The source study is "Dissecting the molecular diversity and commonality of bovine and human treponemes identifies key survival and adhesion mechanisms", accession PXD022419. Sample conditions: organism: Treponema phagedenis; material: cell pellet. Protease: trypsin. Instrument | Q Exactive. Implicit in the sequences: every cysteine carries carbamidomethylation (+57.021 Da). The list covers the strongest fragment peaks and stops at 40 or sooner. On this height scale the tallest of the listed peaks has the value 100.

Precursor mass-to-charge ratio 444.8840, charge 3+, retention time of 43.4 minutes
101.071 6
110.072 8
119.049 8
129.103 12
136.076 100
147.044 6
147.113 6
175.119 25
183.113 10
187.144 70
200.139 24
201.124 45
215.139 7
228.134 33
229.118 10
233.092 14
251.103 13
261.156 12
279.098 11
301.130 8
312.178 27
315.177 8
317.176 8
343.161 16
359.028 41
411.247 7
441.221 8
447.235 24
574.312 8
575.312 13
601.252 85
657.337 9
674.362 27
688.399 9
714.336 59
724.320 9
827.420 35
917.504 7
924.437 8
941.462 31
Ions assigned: 110.07 H immonium, 136.08 Y immonium, 175.12 y1, 200.14 internal-IN-CO, 201.12 internal-DI-CO, 228.13 internal-IN, 229.12 internal-DI, 251.10 a2, 279.10 b2, 301.13 y4++, 312.18 y2, 343.16 internal-DIN, 441.22 y3, 601.25 y4, 714.34 y5, 827.42 y6, 924.44 y7-NH3, 941.46 y7
Candidates, best first:
1. YDINLICEHR [0.99]
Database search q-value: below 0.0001; Measured neutral mass: 1331.630 Da; Order not shown by the fragments: Y1-D2